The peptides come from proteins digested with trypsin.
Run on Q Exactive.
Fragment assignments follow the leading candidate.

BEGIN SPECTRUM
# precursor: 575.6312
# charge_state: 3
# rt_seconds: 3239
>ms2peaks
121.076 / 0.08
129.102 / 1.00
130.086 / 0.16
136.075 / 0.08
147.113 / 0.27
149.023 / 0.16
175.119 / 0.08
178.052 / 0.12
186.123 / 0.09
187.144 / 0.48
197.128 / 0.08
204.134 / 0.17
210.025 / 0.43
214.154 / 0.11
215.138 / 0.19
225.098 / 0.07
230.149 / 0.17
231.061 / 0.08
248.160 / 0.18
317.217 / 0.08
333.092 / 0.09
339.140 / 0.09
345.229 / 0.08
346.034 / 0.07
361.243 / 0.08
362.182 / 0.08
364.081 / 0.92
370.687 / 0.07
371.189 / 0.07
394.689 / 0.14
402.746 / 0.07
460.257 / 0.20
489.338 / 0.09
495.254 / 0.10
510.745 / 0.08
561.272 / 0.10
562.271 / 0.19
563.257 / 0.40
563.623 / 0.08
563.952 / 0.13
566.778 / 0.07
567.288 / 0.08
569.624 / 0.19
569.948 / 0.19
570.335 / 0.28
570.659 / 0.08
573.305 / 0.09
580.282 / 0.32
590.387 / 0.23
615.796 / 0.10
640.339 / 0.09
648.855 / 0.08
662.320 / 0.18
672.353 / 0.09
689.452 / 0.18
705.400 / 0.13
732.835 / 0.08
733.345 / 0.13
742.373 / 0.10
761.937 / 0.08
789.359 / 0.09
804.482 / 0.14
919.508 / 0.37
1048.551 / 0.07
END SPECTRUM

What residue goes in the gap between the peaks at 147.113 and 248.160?
The observed gap, 101.047, agrees with the residue mass of threonine (T), 101.048.

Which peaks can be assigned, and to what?
y1 = 147.113, y2 = 248.160, y3 = 361.243, y4 = 489.338, y5 = 590.387, y6 = 689.452, y6^2 = 345.229, y7 = 804.482, y7^2 = 402.746, y8 = 919.508, y8^2 = 460.257, y9 = 1048.551, y10^2 = 573.305, y14^2 = 742.373, b6 = 580.282, y1-H2O = 129.102, y1-NH3 = 130.086, y2-H2O = 230.149, b3-NH3 = 362.182, b6-H2O = 562.271, b6-NH3 = 563.257, b8-H2O^2 = 394.689, a2 = 214.154, p-H2O^3 = 569.624, HSGG internal = 339.140

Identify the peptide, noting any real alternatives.
QLHSGGPEN[Deamidated]DVTKITK (confident, 99%)

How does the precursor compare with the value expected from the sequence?
-1.3 ppm, based on a calculated m/z of 575.6320.

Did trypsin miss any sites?
Yes: after K13 (1 in all).

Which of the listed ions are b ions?
b6.